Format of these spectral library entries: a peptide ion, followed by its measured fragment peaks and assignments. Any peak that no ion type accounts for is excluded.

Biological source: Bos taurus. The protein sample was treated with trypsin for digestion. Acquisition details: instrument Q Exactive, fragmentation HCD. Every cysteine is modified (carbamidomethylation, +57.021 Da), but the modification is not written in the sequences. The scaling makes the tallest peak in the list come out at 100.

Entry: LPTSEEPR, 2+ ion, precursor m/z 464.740
175.12	46	y1
183.15	20	a2
272.17	43	y2
408.20	100	y7^2+
455.74	29	precursor-18^2+
617.29	52	y5
718.34	75	y6
815.39	31	y7
Chance of being right: 0.99